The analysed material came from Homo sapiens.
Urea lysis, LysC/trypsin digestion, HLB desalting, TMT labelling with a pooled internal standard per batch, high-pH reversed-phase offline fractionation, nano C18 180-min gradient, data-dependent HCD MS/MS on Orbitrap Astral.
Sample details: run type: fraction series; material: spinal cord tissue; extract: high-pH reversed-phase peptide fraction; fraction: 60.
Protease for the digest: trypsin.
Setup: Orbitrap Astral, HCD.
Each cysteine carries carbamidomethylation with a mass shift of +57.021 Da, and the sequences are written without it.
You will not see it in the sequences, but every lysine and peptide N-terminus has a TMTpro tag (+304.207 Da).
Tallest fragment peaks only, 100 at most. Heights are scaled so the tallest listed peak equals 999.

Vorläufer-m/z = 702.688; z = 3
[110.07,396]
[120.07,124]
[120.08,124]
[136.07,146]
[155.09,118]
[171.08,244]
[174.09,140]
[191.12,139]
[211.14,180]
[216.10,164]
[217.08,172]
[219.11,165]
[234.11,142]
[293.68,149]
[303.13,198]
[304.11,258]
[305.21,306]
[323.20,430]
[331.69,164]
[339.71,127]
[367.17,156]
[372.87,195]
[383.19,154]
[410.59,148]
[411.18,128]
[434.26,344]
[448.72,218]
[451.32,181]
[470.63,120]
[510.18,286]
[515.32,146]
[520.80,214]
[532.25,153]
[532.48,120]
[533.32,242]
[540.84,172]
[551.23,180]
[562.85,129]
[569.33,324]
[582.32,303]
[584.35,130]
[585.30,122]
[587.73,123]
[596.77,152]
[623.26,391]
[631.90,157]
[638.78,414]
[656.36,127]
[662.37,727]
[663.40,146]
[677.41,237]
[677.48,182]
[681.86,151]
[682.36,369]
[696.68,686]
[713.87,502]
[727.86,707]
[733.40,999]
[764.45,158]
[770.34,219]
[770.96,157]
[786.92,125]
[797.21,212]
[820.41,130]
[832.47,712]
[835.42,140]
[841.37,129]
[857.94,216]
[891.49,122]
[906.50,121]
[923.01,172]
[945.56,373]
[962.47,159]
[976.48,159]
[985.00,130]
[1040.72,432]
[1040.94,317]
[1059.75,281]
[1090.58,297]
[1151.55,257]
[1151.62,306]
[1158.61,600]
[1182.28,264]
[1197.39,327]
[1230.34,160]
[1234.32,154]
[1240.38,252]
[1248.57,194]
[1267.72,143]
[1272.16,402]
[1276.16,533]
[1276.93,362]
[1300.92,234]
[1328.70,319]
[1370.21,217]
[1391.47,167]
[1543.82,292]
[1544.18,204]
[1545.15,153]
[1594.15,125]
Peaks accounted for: 120.07 (y1 +T); 234.11 (y2 +N); 434.26 (b1 +E); 533.32 (b2 +V); 662.37 (b3 +E); 733.40 (b4 +A); 832.47 (b5 +V); 945.56 (b6 +I); 727.86 (b10(2+)); 857.94 (b12(2+) +IF); 216.10 (y2-18); 217.08 (y2-17); 303.13 (y3-18); 304.11 (y3-17); 515.32 (b2-18); 985.00 (b15-18(2+)); 696.68 (p-18(3+)); 411.18 (internal HCI); 623.26 (internal PDHCI); 110.07 (immonium H); 120.08 (immonium F); 305.21 (tag ion)
Rank 1: EVEAVIPDHCIFASNT, very strong, 99%
Modified residues: only the fixed ones
Bond coverage: 10 of 15
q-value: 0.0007
Taxon: Homo sapiens
Measured neutral mass: 2105.042 Da
Peptide ends: one end was not made by the enzyme
Residues whose order the peaks leave open: P7-C10, I11-F12, A13-S14